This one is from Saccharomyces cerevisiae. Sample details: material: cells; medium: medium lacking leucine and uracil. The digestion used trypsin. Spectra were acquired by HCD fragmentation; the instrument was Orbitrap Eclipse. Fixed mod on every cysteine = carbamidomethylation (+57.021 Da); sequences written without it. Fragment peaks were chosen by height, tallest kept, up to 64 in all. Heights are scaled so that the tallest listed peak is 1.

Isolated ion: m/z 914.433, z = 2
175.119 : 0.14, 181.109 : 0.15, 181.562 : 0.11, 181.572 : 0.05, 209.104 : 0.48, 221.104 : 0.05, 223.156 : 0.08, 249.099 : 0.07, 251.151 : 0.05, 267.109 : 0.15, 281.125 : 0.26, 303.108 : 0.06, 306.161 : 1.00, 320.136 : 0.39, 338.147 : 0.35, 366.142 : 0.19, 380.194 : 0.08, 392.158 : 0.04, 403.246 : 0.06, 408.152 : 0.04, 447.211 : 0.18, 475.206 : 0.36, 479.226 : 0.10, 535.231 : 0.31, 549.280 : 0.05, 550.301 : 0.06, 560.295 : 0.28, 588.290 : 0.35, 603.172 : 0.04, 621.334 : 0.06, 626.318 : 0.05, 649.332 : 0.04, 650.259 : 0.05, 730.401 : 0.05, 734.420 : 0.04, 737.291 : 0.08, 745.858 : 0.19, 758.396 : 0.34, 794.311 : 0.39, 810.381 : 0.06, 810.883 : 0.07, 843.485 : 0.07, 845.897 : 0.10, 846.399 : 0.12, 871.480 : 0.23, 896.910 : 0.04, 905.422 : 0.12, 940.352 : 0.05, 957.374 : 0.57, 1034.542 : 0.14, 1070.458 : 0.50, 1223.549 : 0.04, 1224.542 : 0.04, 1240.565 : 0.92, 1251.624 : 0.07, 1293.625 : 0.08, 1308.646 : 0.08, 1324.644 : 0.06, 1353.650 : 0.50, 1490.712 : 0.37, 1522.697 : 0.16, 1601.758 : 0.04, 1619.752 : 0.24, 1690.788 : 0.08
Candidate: HAEHIK[+42.0106]LYGSDNDMR, confident, 99%
Mods: acetylation on K6; Chemical formula: C77H118N24O26S; Matched intensity: 87%; Bonds covered: 13 of 14; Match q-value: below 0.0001; Protein's organism: Saccharomyces cerevisiae; Neutral mass: 1826.851 Da; Order not fixed by the main ion series: N12-D13
What each peak is: 175.119 y1 | 306.161 y2 | 535.231 y4 | 650.259 y5 | 737.291 y6 | 794.311 y7 | 957.374 y8 | 1070.458 y9 | 1240.565 y10 | 1353.650 y11 | 1490.712 y12 | 745.858 y12(2+) | 1619.752 y13 | 810.381 y13(2+) | 1690.788 y14 | 845.897 y14(2+) | 209.104 b2 | 338.147 b3 | 475.206 b4 | 588.290 b5 | 758.396 b6 | 871.480 b7 | 1034.542 b8 | 1293.625 b11 | 1522.697 b13 | 940.352 y8-17 | 1223.549 y10-17 | 320.136 b3-18 | 181.109 a2 | 447.211 a4 | 560.295 a5 | 730.401 a6 | 843.485 a7 | 905.422 p-18(2+) | 223.156 internal-HI-28 | 249.099 internal-EH-18 | 251.151 internal-HI | 267.109 internal-EH | 380.194 internal-EHI | 550.301 internal-EHIK[+42.0106] | 810.883 y13(2+)+i | 846.399 y14(2+)+i | 1224.542 y10-17+i